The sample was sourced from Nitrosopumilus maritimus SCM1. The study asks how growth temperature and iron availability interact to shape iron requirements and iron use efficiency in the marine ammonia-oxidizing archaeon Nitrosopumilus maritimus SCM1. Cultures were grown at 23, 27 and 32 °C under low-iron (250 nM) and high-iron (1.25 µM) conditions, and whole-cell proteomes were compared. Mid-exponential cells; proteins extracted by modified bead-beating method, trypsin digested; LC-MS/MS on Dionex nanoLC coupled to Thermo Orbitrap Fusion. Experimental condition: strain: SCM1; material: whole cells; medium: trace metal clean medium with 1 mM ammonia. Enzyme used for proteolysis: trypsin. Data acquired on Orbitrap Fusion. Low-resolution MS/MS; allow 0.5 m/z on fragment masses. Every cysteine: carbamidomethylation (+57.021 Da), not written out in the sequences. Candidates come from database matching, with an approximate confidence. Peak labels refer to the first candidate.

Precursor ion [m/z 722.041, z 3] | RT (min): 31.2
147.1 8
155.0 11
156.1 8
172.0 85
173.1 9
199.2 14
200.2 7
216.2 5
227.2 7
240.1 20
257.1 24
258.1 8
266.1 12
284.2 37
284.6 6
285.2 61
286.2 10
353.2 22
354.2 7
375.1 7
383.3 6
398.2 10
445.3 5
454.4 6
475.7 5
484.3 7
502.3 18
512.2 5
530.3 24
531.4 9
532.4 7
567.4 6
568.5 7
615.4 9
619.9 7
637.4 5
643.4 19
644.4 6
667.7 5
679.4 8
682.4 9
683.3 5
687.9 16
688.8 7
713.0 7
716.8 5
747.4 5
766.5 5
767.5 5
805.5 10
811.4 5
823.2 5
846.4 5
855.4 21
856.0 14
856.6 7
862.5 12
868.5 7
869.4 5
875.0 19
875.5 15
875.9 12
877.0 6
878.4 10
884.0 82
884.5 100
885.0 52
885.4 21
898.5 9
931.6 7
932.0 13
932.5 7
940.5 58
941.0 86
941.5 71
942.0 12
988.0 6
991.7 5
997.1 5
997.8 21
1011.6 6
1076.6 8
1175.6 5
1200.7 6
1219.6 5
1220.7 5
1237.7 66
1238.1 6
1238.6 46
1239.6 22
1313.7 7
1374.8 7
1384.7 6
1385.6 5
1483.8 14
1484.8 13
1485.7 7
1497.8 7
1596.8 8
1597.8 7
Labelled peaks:
147.1,y1
155.0,b2-NH3
172.0,b2
257.1,a3
266.1,y2-H2O
284.2,y2
285.2,b3
383.3,y3
398.2,b4
454.4,y4
567.4,y5
615.4,a7
643.4,b7
644.4,b7 iso1
682.4,y6
683.3,y6 iso1
687.9,y12++
855.4,y15++
875.0,y16-H2O++
884.0,y16++
898.5,y8
940.5,y17++
997.1,y18++
1011.6,y9
1219.6,y11-H2O
1237.7,y11
1374.8,y12
Proposed sequence: GNIIGTSFHPELTDDLAVHK [99%]
Chemical formula: C96H150N26O31; Share of listed intensity explained: 39%; Backbone bonds with an ion: 15 of 19; Source protein: Pyridoxal 5'-phosphate synthase subunit PdxT (pdxT, A9A4S0); Residues: 175-194; Species: Nitrosopumilus maritimus; Residues whose order the peaks leave open: G1-N2, T6-S7, P10-E11, T13-D14